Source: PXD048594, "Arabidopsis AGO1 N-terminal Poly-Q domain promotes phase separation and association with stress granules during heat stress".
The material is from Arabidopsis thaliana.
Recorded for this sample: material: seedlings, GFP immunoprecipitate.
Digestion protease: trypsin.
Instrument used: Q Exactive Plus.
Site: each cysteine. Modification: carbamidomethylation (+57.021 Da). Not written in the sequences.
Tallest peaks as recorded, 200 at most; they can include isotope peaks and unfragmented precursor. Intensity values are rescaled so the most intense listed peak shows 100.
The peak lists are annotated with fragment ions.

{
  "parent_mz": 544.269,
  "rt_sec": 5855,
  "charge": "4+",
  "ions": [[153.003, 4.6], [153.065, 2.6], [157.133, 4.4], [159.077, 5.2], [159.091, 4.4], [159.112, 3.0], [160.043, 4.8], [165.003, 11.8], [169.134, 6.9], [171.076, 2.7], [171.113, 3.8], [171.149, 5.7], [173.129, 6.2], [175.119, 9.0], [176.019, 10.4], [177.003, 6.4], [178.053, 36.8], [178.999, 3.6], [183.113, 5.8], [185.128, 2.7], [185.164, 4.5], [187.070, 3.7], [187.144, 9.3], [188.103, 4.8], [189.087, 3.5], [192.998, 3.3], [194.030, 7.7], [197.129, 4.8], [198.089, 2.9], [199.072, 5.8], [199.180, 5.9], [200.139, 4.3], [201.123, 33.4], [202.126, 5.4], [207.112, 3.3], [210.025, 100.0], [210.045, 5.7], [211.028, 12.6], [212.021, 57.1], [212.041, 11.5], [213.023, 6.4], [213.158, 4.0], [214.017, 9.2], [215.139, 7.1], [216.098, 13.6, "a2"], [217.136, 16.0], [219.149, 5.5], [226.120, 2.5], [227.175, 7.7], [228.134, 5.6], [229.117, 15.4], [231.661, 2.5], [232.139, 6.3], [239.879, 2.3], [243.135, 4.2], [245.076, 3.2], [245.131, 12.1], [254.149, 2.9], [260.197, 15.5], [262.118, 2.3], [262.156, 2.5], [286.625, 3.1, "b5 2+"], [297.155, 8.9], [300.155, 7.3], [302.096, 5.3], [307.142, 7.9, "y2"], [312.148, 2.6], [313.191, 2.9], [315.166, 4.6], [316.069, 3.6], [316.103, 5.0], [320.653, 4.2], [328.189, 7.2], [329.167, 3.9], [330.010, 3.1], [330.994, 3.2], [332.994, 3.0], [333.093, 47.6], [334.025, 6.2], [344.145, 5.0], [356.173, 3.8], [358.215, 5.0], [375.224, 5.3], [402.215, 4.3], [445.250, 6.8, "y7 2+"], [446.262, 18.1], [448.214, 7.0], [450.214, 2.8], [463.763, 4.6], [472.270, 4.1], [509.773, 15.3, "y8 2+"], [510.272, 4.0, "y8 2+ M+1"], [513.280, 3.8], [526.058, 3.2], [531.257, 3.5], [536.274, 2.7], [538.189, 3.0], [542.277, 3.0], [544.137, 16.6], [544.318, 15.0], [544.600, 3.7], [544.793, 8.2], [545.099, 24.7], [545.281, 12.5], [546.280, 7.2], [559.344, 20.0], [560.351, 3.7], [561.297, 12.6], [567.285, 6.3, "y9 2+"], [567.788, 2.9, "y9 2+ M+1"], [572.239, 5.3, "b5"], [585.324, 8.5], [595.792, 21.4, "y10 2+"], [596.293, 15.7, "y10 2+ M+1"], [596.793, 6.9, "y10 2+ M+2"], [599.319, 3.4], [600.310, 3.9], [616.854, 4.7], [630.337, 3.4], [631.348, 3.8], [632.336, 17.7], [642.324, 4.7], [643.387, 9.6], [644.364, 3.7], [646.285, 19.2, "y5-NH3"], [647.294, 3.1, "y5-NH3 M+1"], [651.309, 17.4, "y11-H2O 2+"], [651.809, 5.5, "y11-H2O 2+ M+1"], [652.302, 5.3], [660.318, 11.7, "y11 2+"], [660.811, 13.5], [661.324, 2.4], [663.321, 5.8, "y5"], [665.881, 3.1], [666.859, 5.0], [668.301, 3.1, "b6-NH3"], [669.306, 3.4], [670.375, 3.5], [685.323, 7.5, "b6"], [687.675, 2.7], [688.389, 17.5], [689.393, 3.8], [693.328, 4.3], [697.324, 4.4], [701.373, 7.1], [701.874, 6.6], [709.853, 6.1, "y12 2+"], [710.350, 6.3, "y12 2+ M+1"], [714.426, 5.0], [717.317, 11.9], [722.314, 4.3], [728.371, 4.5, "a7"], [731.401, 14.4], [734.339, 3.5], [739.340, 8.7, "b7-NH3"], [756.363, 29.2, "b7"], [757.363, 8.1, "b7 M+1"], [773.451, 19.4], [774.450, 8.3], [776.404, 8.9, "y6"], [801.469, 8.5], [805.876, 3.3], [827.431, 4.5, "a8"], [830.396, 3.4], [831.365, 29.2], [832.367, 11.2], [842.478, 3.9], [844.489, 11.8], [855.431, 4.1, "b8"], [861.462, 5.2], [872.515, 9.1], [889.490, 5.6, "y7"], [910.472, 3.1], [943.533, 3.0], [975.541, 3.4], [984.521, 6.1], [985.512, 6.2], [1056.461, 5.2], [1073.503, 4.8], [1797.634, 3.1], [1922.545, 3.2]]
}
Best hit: NEGRDLAVEGN[+0.9840]EIIREACK
Conf.: confident, 98%
PTMs: deamidation on N11
Molecular formula: C88H148N28O34S
Intensity explained: 18%
Source protein: Ribulose bisphosphate carboxylase large chain (rbcL, O03042)
Location: 432-450
Protein's organism: Arabidopsis thaliana
Neutral mass: 2173.047 Da